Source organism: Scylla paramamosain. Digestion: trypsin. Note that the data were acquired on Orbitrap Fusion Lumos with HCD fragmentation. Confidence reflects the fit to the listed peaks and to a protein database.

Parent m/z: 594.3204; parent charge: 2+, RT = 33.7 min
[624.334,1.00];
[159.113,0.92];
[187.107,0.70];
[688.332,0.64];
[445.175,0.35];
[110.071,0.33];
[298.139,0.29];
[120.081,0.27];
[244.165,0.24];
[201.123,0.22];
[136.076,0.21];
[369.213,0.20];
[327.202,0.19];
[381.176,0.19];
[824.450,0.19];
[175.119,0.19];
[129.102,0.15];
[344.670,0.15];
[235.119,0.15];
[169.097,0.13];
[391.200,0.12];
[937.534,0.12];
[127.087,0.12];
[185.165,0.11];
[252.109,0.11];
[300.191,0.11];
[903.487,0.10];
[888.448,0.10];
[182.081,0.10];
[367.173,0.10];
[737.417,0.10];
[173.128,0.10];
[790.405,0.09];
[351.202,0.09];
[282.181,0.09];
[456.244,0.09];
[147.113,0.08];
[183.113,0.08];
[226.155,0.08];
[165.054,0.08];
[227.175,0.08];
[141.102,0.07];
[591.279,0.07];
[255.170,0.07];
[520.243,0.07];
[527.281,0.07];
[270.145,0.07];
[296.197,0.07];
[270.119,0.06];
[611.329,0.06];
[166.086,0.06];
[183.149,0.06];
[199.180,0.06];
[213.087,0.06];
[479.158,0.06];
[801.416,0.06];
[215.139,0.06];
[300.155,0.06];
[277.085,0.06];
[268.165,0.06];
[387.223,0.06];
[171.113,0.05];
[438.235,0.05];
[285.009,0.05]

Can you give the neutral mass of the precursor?
With 1.00728 as the proton mass, (m/z − 1.00728) × 2 = 1186.626 Da.

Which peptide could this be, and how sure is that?
SVLSLPAEM[Oxidation]PK
ID confidence: near certain

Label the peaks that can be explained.
147.11 (y1), 244.17 (y2), 391.20 (y3), 520.24 (y4), 591.28 (y5), 688.33 (y6), 344.67 (y6^2), 801.42 (y7), 888.45 (y8), 187.11 (b2), 300.19 (b3), 387.22 (b4), 129.10 (y1-18), 226.16 (y2-18), 327.20 (y3-64), 456.24 (y4-64), 527.28 (y5-64), 624.33 (y6-64), 737.42 (y7-64), 824.45 (y8-64), 937.53 (y9-64), 169.10 (b2-18), 282.18 (b3-18), 369.21 (b4-18), 159.11 (a2), 298.14 (internal PAE), 445.18 (internal PAEM[Oxidation])

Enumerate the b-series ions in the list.
b2, b3 and b4.

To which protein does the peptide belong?
ATP synthase subunit d, mitochondrial (O3P69_016705, A0AAW0SXV8), residues 41 to 51.

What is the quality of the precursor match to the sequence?
The error is -0.4 ppm, given a calculated m/z of 594.3207.